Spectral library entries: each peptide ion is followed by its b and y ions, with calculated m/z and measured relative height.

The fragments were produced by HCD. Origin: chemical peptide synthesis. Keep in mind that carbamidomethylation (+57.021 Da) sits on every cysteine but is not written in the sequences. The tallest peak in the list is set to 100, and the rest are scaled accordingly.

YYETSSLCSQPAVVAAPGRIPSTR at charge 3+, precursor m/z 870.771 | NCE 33
- 175.119  20 (y1)
- 327.134  25 (b2)
- 442.259  8 (y8²⁺)
- 456.177  11 (b3)
- 460.251  13 (y4)
- 477.778  4 (y9²⁺)
- 513.296  4 (y10²⁺)
- 557.224  7 (b4)
- 562.830  6 (y11²⁺)
- 696.410  66 (y14²⁺)
- 760.439  18 (y15²⁺)
- 803.955  61 (y16²⁺)
- 883.970  100 (y17²⁺)
- 940.512  49 (y18²⁺)
- 984.028  48 (y19²⁺)
- 1027.544  50 (y20²⁺)
- 1078.068  50 (y21²⁺)
- 1142.589  33 (y22²⁺)

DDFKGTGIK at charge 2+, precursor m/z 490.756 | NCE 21
- 147.113  24 (y1)
- 231.061  6 (b2)
- 375.729  100 (y7²⁺)
- 433.243  34 (y8²⁺)
- 475.287  19 (y5)
- 506.225  5 (b4)
- 603.382  13 (y6)
- 721.315  5 (b7)
- 750.451  5 (y7)
- 834.399  8 (b8)

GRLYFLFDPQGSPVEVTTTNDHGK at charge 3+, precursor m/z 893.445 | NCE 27
- 147.113  13 (y1)
- 204.134  12 (y2)
- 341.193  8 (y3)
- 555.293  8 (b9²⁺)
- 637.346  11 (b5)
- 647.833  16 (b11²⁺)
- 649.323  66 (y12²⁺)
- 671.311  11 (y6)
- 691.349  16 (b12²⁺)
- 692.839  7 (y13²⁺)
- 750.430  10 (b6)
- 772.358  28 (y7)
- 833.905  33 (y16²⁺)
- 873.406  53 (y8)
- 891.419  8 (y17²⁺)
- 897.498  16 (b7)
- 972.474  31 (y9)
- 1012.525  100 (b8)
- 1101.517  34 (y10)
- 1109.578  12 (b9)
- 1200.585  16 (y11)
- 1233.103  9 (y22²⁺)
- 1237.636  8 (b10)
- 1294.658  22 (b11)
- 1297.638  60 (y12)
- 1381.690  42 (b12)
- 1384.670  8 (y13)
- 1441.692  17 (y14)

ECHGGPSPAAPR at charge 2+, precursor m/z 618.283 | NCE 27
- 175.119  2 (y1)
- 272.172  14 (y2)
- 290.081  5 (b2)
- 343.209  6 (y3)
- 427.139  17 (b3)
- 473.746  100 (y10²⁺)
- 484.161  9 (b4)
- 511.299  12 (y5)
- 541.182  9 (b5)
- 553.762  23 (y11²⁺)
- 598.331  1 (y6)
- 695.383  21 (y7)
- 725.267  3 (b7)
- 752.405  25 (y8)
- 809.426  54 (y9)
- 893.357  3 (b9)
- 964.394  8 (b10)
- 1061.447  1 (b11)